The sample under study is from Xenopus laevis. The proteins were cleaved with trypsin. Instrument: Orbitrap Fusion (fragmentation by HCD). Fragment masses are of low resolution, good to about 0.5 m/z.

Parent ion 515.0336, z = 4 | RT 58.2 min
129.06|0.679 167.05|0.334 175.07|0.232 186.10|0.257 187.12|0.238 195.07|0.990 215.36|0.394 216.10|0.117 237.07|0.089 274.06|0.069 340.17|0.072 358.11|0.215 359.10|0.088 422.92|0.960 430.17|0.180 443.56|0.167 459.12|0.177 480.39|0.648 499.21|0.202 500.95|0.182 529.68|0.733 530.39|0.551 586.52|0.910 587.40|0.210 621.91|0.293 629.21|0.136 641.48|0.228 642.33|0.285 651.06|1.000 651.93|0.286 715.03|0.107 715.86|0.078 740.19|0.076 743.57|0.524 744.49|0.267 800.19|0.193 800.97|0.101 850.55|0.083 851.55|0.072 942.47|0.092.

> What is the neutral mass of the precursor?
By the relation M = (m/z − 1.00728) × 4, M is 2056.105 Da.

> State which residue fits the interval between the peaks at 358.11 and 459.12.
The residue matching the gap of 101.01 is threonine (T), residue mass 101.05.

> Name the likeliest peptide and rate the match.
GHYTIGKEIVDSVLDRVR
Chance of being right: 99%
Other contenders: n/a

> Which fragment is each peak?
167.05 (a2), 175.07 (y1), 195.07 (b2), 274.06 (y2), 340.17 (b3-H2O), 358.11 (b3), 422.92 (y7²⁺), 430.17 (y3), 443.56 (b8²⁺), 459.12 (b4), 480.39 (y8²⁺), 529.68 (y9²⁺), 586.52 (y10²⁺), 621.91 (y16³⁺), 629.21 (b6), 651.06 (y11²⁺ or b12²⁺), 715.03 (y12²⁺), 743.57 (y13²⁺), 800.19 (y14²⁺), 850.55 (y15²⁺), 942.47 (y8-NH3 or b17²⁺)

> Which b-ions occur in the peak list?
b2, b3, b4, b6 and b8.